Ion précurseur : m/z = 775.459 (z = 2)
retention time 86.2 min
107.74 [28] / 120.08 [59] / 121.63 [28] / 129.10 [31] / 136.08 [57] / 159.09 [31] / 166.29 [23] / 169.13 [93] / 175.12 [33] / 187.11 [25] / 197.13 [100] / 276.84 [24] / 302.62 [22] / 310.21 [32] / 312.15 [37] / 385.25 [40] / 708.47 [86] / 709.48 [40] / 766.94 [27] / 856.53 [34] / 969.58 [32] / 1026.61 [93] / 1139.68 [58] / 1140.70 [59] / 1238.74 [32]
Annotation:
mz,ion
120.08,F immonium
169.13,int VP-CO
175.12,y1
187.11,a2
197.13,int VP
310.21,int PVI
312.15,b3
385.25,y3
708.47,y6
766.94,precursor-NH3^2+
969.58,y8
1026.61,y9
1139.68,y10
1238.74,y11
Proposed sequence: DVPVIGNFPILPLR
Match probability: 0.99
Also possible: none in contention
PTMs: none; Calculated monoisotopic mass: 1548.9028 Da; Cleavages seen: 7 of 13; Protein: Actin-related protein 2/3 complex subunit 3 (ASPBRDRAFT_196255, A0A1L9UKH4); Residues: 13-26; Species: Aspergillus brasiliensis; Precursor neutral mass: 1548.903 Da; Stretches of unproven order: D1-P3, N7-F8, P9-L11, P12-L13

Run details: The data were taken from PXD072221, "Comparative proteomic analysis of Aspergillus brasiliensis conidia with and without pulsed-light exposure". The sample under study is from Aspergillus brasiliensis CBS 101740. Experimental condition: strain: CBS 101740; material: conidia; treatment: pulsed light; dose: 1.24 J/cm2. Enzyme: trypsin. MS instrument: Q Exactive HF.